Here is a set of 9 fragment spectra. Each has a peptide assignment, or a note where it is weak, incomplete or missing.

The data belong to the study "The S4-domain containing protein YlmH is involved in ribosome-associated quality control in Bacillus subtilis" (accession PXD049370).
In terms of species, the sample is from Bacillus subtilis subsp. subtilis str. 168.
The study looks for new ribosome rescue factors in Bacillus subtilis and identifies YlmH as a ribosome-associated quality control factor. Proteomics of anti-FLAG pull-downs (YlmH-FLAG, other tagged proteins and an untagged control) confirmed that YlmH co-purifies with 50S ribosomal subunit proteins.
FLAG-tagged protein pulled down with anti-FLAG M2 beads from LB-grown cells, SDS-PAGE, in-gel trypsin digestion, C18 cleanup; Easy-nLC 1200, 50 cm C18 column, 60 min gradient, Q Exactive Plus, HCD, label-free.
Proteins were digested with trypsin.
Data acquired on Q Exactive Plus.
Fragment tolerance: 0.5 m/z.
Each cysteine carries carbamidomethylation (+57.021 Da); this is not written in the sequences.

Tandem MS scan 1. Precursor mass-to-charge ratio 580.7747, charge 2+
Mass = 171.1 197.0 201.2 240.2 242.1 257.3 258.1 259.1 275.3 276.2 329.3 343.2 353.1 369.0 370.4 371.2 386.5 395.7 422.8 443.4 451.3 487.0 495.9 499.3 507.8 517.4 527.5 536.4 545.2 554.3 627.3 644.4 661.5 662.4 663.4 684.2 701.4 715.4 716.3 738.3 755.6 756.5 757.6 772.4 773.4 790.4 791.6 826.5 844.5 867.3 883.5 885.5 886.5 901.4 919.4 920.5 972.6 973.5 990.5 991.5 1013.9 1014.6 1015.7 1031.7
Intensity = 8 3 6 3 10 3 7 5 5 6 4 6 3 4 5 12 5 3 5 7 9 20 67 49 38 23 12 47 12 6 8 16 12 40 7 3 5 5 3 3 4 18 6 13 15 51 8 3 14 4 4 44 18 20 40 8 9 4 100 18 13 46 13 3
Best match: AVAEQKEEQ[Deamidated]GA - 0.99
PTMs: deamidation on Q9
Chemical formula: C47H77N13O21
Observed mass: 1159.535 Da
Annotation:
y9 990.5
y9²⁺ 495.9
y7 790.4
b5 499.3
b10²⁺ or y10-H2O²⁺ 536.4
b9 1014.6
b8 885.5
y6 662.4
y8 919.4
b9²⁺ 507.8
y9-H2O²⁺ 487.0
y8-H2O 901.4
b7 756.5
b8 M+1 886.5
y9 M+1 991.5
y6-H2O 644.4
y7-NH3 773.4
y7-H2O 772.4
b9 M+1 1015.7
b4 371.2
b3 242.1
y8-H2O²⁺ 451.3
y8 M+1 920.5
b2 171.1
y7 M+1 791.6
b6 627.3
y3-H2O 258.1
y6 M+1 663.4
y3 276.2
a4 343.2
b7 M+1 757.6

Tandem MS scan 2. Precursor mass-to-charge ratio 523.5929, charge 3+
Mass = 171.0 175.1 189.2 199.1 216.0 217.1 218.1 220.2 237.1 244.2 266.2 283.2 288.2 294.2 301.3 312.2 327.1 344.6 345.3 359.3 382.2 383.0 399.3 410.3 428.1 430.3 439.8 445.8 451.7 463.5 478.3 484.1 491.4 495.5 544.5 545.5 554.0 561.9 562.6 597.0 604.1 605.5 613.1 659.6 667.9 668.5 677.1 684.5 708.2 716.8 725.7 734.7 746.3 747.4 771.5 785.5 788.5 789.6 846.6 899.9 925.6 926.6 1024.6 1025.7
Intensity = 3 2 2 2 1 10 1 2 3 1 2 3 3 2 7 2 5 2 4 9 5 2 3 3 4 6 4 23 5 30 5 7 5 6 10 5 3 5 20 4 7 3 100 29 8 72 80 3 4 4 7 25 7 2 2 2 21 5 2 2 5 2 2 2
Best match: TN[Deamidated]QTVVHEDNAAIR - 0.60 / TNQ[Deamidated]TVVHEDNAAIR - 0.35
Same sequence; the site is what is uncertain.
Observed mass: 1567.757 Da
Annotation under the best match:
y11²⁺ 613.1
y12²⁺ 677.1
y8²⁺ 463.5
y6 659.6
y13²⁺ 734.7
y12-H2O³⁺ 445.8
y7 788.5
y10²⁺ 562.6
b2 217.1
y5 544.5
y3 359.3
y12-H2O²⁺ 667.9
y4 430.3
b3-H2O 327.1
y7 M+1 789.6
y8 925.6
b3 345.3
y2 288.2
y9 1024.6
y8 M+1 926.6

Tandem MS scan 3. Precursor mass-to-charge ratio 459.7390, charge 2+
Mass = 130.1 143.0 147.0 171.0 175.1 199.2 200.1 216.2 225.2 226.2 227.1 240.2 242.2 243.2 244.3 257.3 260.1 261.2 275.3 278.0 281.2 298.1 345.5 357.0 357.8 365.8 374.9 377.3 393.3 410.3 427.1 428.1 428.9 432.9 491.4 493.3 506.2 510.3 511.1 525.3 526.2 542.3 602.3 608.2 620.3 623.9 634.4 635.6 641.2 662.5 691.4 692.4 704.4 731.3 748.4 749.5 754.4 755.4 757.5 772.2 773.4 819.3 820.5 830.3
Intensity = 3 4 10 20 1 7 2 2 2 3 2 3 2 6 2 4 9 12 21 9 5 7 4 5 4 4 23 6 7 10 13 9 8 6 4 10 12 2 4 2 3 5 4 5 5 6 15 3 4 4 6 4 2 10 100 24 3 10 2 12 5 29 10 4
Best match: VANQQ[Deamidated]VMK - 0.85 / VANQ[Deamidated]QVMK - 0.10
Same sequence; the site is what is uncertain.
PTMs: deamidation on Q5
Chemical formula: C38H67N11O13S
Observed mass: 917.463 Da
Annotation under the best match:
y6 748.4
y7 819.3
y6 M+1 749.5
y6²⁺ 374.9
b2 171.0
y5 634.4
y2-NH3 261.2
y4 506.2
b7 772.2
y6-NH3 731.3
b7-NH3 755.4
y1 147.0
y7 M+1 820.5
y7²⁺ 410.3
y2 278.0
y2-H2O 260.1
y3 377.3
b7 M+1 773.4
b5 542.3
a2 143.0
b6 641.2
b7-H2O 754.4
y1-NH3 130.1
b5-NH3 525.3

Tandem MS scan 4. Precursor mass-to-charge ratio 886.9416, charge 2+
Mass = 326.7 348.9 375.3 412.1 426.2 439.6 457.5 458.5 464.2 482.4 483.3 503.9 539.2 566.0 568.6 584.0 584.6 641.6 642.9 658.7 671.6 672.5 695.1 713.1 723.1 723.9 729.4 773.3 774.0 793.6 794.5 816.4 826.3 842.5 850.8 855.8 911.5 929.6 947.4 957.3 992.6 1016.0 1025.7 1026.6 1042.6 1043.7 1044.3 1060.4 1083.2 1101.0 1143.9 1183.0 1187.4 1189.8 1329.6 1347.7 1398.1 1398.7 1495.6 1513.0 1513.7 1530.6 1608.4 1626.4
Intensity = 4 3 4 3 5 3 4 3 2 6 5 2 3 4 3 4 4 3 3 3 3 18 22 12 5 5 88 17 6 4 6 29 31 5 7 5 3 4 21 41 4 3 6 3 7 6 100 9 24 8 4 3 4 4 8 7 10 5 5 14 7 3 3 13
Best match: [Formyl]-GIQVGTEIMSGPEADIK - 0.90
PTMs: formylation on the N-terminus
Chemical formula: C75H125N19O28S
Observed mass: 1771.869 Da
Annotation:
b10 1044.3
y7 729.4
b9 957.3
b8 826.3
y8 816.4
b11-H2O 1083.2
b7-H2O 695.1
y9 947.4
y6 672.5
b16 1626.4
b7 713.1
y10 1060.4
y13-H2O 1329.6
y13 1347.7
b15 1513.7
b4 426.2
y14²⁺ 723.9
b15-H2O 1495.6
y3 375.3
b6 584.0
b6-H2O 566.0

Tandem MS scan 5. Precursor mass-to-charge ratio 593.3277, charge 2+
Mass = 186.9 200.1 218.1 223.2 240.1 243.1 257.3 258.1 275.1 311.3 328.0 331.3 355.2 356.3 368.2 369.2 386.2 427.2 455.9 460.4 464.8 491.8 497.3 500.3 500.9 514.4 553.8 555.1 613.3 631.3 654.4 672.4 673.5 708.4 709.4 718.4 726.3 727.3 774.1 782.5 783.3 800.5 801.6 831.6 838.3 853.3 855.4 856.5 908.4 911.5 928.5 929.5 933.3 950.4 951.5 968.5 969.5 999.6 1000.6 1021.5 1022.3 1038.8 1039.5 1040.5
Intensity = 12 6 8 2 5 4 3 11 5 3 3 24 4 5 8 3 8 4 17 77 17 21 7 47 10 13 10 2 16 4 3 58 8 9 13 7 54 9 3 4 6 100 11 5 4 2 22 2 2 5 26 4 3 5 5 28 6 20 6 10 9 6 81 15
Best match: GQ[Deamidated]AQQVIELAK - 0.98
PTMs: deamidation on Q2
Chemical formula: C51H88N14O18
Observed mass: 1184.641 Da
Annotation:
y7 800.5
b10 1039.5
y4 460.4
y6 672.4
b7 726.3
y9²⁺ 500.3
b9 968.5
y8 928.5
y3 331.3
b8 855.4
y9 999.6
y8²⁺ 464.8
y8-H2O²⁺ 455.9
b6 613.3
b10 M+1 1040.5
b7-NH3 709.4
b2 186.9
y7 M+1 801.6
b3 258.1
b10-H2O 1021.5
b7 M+1 727.3
b7-H2O 708.4
y6 M+1 673.5
b4 386.2
b4-H2O 368.2
y2 218.1
b5-NH3 497.3
y9 M+1 1000.6
y2-H2O 200.1
b9 M+1 969.5
y8-NH3 911.5
b3-H2O 240.1
y7-H2O 782.5
b8-NH3 838.3
y8 M+1 929.5
y6-H2O 654.4
b8 M+1 856.5

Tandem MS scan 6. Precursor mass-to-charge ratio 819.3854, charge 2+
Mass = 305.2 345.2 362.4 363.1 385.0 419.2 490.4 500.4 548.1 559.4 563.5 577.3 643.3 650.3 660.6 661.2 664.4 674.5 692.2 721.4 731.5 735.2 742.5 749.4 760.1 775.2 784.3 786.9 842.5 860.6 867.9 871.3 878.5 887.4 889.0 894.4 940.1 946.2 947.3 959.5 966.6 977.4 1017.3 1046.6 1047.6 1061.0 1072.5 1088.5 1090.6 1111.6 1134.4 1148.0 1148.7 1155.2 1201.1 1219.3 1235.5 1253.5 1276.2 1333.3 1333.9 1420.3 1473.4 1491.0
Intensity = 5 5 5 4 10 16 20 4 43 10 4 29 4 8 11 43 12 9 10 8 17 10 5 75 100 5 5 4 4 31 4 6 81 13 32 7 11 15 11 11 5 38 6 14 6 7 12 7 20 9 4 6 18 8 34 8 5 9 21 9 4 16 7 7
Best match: [Formyl]-NELYLVEGDSAGGSAK - 0.90
PTMs: formylation on the N-terminus
Chemical formula: C69H108N18O28
Observed mass: 1636.756 Da
Annotation:
b6 760.1
y10 878.5
y9 749.4
b4 548.1
b5 661.2
y11 977.4
y7 577.3
y6 490.4
y12 1090.6
b10 1148.7
y5 419.2
y12-H2O 1072.5
y11-H2O 959.5
y8 692.2
b3 385.0
y7-H2O 559.4
y13 1253.5
b11 1219.3
b7-H2O 871.3
b6-H2O 742.5
y3 305.2
y4-NH3 345.2
y13-H2O 1235.5
y4 362.4
b5-H2O 643.3

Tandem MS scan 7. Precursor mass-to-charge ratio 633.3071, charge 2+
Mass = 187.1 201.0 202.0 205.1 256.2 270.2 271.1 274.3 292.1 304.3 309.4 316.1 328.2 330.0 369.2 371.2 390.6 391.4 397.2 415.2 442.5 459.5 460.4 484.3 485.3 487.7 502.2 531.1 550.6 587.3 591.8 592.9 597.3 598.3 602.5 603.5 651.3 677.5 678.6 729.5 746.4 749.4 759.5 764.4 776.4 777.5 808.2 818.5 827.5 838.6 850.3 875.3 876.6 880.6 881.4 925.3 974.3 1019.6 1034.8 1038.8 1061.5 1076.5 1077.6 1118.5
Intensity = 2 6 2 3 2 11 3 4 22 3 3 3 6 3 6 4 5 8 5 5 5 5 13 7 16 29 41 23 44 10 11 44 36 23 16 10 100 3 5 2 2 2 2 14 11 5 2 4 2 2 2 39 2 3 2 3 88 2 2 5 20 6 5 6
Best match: [Acetyl]-QM[Oxidation]ALLPYVSGE - 0.85
PTMs: acetylation on the N-terminus and oxidation on M2
Chemical formula: C56H88N12O19S
Observed mass: 1264.600 Da
Annotation:
y6 651.3
b8 974.3
b4 502.2
b7 875.3
b5-H2O 597.3
y3 292.1
b9 1061.5
b4-NH3 485.3
y7 764.4
a5 587.3
y4 391.4
b4-H2O 484.3
b10 1118.5
b3-H2O 371.2
y2 205.1
y2-H2O 187.1
y7-H2O 746.4

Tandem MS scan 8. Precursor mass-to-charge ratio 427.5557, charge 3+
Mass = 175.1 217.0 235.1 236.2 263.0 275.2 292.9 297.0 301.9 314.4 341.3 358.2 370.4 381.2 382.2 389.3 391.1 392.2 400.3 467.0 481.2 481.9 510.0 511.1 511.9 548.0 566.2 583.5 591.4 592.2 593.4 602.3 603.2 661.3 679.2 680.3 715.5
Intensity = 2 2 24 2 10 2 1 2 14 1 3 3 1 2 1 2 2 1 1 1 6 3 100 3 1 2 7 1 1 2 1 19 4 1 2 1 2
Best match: N[Deamidated]FGFVIPDDKK - 0.99
PTMs: deamidation on N1
Chemical formula: C60H89N13O18
Observed mass: 1279.645 Da
Annotation:
y9²⁺ 510.0
a2 235.1
y5 602.3
y5²⁺ 301.9
b2 263.0
b5 566.2
y8²⁺ 481.2
y5 M+1 603.2
y6²⁺ 358.2

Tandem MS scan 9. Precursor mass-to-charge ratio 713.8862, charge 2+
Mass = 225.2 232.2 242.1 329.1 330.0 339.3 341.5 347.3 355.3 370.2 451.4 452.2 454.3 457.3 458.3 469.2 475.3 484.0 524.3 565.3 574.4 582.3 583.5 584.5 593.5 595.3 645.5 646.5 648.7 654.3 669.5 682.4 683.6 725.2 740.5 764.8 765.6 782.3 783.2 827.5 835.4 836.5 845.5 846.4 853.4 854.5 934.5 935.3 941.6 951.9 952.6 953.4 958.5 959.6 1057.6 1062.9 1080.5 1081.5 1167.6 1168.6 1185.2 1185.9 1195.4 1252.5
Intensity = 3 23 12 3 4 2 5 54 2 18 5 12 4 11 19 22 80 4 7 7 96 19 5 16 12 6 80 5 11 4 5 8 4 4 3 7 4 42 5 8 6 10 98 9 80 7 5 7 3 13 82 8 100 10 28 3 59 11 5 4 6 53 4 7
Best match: LQQVIEAAVQN[Deamidated]GR - 0.98
PTMs: deamidation on N11
Chemical formula: C60H103N19O21
Observed mass: 1425.758 Da
Annotation:
y9 958.5
y8 845.5
y5 574.4
b9 952.6
y6 645.5
b8 853.4
y4 475.3
b10 1080.5
y3 347.3
y11 1185.9
b7 782.3
y10 1057.6
y2 232.2
b4 469.2
b5 582.3
y4-NH3 458.3
b3 370.2
y11-H2O²⁺ 584.5
b2 242.1
y11²⁺ 593.5
b4-NH3 452.2
b10 M+1 1081.5
y4-H2O 457.3
b8-NH3 836.5
y9 M+1 959.6
y8 M+1 846.4
y8-H2O 827.5
b5-NH3 565.3
b8 M+1 854.5
b8-H2O 835.4
y6 M+1 646.5
b4-H2O 451.4
b7 M+1 783.2
b5 M+1 583.5
b9-H2O 934.5
y9-NH3 941.6
b2-NH3 225.2
y3-H2O 329.1